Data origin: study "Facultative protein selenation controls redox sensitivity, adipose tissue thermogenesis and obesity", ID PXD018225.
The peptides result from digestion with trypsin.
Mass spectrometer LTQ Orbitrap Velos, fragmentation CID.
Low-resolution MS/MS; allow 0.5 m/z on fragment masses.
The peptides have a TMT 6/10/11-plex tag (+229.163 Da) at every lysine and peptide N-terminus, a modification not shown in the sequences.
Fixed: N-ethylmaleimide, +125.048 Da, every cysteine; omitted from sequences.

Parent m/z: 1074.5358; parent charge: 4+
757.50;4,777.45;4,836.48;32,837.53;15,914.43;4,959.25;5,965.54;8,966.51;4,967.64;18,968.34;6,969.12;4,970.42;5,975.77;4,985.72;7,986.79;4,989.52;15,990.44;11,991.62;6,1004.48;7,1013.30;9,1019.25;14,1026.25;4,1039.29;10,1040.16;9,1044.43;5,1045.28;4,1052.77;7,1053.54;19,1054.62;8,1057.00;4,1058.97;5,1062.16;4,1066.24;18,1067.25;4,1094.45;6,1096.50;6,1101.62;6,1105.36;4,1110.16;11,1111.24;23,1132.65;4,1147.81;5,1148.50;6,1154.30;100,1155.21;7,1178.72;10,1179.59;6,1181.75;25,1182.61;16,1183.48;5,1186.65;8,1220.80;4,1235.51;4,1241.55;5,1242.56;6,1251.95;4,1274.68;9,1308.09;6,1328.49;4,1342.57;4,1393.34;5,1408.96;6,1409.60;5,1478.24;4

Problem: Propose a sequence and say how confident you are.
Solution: EVMSVSYASTNLEWLHGCPPPYHTFEEPTYVK, confident, 99%

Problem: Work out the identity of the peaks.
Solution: y(5) (836.48) | y(5)+i (837.53) | y(6) (965.54) | y(6)+i (966.51) | y(14)^2 (967.64) | b(16)^2 (1039.29) | y(7) (1094.45) | b(8) (1096.50) | y(16)^2 (1110.16) | b(26)^3 (1111.24) | b(27)^3 (1154.30) | y(17)^2 (1178.72) | b(18)^2 (1181.75) | y(8) (1241.55) | y(9) (1342.57)

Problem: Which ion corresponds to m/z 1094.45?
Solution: The peak at m/z 1094.45 is the ion y(7), which here means the last 7 residues (EEPTYVK), charge 1+.

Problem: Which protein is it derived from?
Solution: Cytochrome c oxidase subunit 1 (Mtco1, P00397), residues 481 to 512; number of other genes with the same peptide: 3.

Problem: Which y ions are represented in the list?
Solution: y5, y6, y7, y8, y9, y14, y16 and y17.